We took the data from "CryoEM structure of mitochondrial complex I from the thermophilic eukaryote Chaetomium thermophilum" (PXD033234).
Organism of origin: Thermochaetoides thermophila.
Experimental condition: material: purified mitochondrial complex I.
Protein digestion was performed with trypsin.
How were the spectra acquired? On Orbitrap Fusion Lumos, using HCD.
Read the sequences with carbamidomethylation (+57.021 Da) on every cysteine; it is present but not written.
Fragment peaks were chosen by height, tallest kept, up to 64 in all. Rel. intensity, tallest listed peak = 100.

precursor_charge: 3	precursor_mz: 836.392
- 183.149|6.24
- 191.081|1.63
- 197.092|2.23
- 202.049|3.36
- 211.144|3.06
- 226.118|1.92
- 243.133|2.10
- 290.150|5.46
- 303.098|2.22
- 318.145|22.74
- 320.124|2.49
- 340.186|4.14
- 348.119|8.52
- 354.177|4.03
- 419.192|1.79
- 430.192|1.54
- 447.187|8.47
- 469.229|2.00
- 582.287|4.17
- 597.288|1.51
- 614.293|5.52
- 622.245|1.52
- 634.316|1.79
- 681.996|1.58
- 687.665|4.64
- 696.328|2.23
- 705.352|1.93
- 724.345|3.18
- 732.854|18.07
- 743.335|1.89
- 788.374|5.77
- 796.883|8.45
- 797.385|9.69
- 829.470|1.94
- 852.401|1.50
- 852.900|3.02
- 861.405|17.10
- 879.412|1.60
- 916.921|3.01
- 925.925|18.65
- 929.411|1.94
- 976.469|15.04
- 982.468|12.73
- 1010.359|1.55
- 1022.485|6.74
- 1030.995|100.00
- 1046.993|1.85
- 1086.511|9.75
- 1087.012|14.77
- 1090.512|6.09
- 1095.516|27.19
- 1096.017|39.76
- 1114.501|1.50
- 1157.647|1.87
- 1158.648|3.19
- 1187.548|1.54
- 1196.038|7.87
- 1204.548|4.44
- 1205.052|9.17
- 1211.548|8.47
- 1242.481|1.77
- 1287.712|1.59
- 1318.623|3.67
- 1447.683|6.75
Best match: VW(diox)EPLEEQPRPGQWEYFER 0.90
Mods: dioxidation on W2 | Monoisotopic mass: 2506.1553 Da | Matched intensity: 86% | Source protein: NADH-ubiquinone oxidoreductase-like protein (CTHT_0029890, G0S8H4) | Position in protein: 241-259 | Neutral mass: 2506.154 Da | Order taken from the database: P9-R10, G12-Q13, F17-R19
Ion assignments:
m/z 183.149: int. PL-CO
m/z 211.144: int. PL
m/z 226.118: y3^2
m/z 243.133: int. LE
m/z 290.150: a2
m/z 318.145: b2
m/z 320.124: int. W(diox)E-CO
m/z 340.186: int. EPL
m/z 348.119: int. W(diox)E
m/z 419.192: a3
m/z 447.187: b3
m/z 469.229: int. EPLE
m/z 597.288: int. PLEEQ
m/z 614.293: y4
m/z 687.665: y16^3
m/z 724.345: y11-NH3^2
m/z 732.854: y11^2
m/z 743.335: y5
m/z 788.374: y12-NH3^2
m/z 796.883: y12^2
m/z 797.385: y12^2 iso1
m/z 852.401: y13-H2O^2
m/z 852.900: y13-NH3^2
m/z 861.405: y13^2
m/z 916.921: y14-H2O^2
m/z 925.925: y14^2
m/z 929.411: y6
m/z 982.468: y15^2
m/z 1022.485: y16-NH3^2
m/z 1030.995: y16^2
m/z 1086.511: y17-H2O^2
m/z 1087.012: y17-NH3^2
m/z 1095.516: y17^2
m/z 1096.017: y17^2 iso1
m/z 1114.501: y8
m/z 1196.038: y18-NH3^2
m/z 1204.548: y18^2
m/z 1205.052: y18^2 iso1
m/z 1211.548: y9
m/z 1447.683: y11-NH3